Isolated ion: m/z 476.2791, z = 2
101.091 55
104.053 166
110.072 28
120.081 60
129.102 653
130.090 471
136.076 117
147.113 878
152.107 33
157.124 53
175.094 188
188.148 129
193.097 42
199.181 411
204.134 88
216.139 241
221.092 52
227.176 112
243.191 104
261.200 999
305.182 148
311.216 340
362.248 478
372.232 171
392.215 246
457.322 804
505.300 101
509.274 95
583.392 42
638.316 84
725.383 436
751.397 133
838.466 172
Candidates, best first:
1. ILGYISTGK (prob. 0.99)
Elemental formula: C44H74N10O13
Backbone bonds with an ion: 7 of 8
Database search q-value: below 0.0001
Source protein: aldehyde dehydrogenase (NAD(+)) (ALDH2, A0A8V1ABW8)
Fragment matches:
y1-H2O	129.102
imm. Y	136.076
y1	147.113
a2	199.181
y2	204.134
b2	227.176
y3	305.182
y4	392.215
y5	505.300
y7	725.383
y8	838.466

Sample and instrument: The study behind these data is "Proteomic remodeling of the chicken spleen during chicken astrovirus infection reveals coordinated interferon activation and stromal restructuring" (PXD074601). The sample originates from Gallus gallus. Sample conditions: strain: specific-pathogen-free White Leghorn; material: spleen; time: 4 days post-infection. Digestion enzyme: trypsin. The instrument used was Q Exactive.